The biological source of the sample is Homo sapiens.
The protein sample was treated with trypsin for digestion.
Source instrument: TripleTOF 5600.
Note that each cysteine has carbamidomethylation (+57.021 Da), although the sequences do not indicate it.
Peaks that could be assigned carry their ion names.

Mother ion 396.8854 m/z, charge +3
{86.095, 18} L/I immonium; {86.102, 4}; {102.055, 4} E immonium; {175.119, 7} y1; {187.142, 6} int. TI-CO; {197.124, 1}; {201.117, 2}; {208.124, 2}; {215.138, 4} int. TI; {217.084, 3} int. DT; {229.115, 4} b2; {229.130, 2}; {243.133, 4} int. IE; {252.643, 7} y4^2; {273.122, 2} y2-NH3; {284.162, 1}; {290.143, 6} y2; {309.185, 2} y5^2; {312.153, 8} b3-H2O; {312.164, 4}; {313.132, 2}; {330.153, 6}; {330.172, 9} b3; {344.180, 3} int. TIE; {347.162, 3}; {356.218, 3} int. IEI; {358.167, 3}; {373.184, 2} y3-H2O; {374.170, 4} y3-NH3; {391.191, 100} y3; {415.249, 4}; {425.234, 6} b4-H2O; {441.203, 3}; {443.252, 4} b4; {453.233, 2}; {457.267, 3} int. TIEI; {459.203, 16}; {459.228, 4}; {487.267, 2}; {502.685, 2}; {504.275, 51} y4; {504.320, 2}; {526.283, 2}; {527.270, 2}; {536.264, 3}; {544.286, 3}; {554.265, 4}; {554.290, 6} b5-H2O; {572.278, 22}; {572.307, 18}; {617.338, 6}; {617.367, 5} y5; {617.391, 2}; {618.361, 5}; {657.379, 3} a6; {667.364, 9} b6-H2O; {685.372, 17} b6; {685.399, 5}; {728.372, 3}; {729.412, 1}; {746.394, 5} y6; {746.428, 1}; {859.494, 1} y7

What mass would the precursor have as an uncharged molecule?
1187.634 Da, i.e. (m/z − 1.00728) × 3.

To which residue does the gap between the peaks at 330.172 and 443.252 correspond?
The spacing of 113.080 matches leucine or isoleucine (L/I), whose residue mass is 113.084.

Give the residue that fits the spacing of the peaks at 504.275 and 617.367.
Gap of 113.092 observed, consistent with residue mass 113.084 for leucine or isoleucine (L/I).

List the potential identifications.
IDTIEIITDR (99%)

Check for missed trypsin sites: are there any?
It has none.

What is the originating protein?
Heterogeneous nuclear ribonucleoproteins A2/B1 (HNRNPA2B1, P22626), residues 138 to 147.